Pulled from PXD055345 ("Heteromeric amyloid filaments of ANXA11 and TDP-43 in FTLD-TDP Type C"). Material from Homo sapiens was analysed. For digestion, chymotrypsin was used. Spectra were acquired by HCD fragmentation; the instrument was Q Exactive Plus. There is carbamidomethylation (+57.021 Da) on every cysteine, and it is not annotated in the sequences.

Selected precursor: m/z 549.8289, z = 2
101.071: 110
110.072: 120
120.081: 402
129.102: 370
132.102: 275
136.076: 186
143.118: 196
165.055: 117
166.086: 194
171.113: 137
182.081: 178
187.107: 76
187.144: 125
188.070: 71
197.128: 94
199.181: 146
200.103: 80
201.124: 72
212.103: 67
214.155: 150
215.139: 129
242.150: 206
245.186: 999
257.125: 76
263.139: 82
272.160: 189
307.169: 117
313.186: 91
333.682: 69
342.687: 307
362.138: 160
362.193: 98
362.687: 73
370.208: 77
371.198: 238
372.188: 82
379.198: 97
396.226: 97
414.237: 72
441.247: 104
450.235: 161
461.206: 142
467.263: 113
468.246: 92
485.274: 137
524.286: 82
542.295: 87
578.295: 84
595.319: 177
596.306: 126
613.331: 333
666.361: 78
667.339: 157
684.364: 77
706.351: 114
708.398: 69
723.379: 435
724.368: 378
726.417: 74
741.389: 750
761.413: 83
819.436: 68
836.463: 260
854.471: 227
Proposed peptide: QLATAQAGIIL
Estimated probability: 99%
Molecular formula: C49H87N13O15; Monoisotopic mass: 1097.6445 Da; Bond coverage: 9 of 10; Protein match: Medium-chain acyl-CoA ligase ACSF2, mitochondrial (ACSF2, Q96CM8); Neutral mass: 1097.643 Da; Stretches of unproven order: Q1-L2
Ion assignments:
- y1, 132.102
- y2, 245.186
- b2, 242.150
- b3, 313.186
- b4, 414.237
- b5, 485.274
- b6, 613.331
- b7, 684.364
- b8, 741.389
- b9, 854.471
- b4-H2O, 396.226
- b5-H2O, 467.263
- b5-NH3, 468.246
- b6-H2O, 595.319
- b6-NH3, 596.306
- b7-H2O, 666.361
- b7-NH3, 667.339
- b8-H2O, 723.379
- b8-NH3, 724.368
- b9-H2O, 836.463
- a1, 101.071
- a2, 214.155
- int. GI-CO, 143.118
- int. GI, 171.113
- int. AQ, 200.103
- int. QAG, 257.125
- int. QAGI, 370.208
- int. ATAQ, 372.188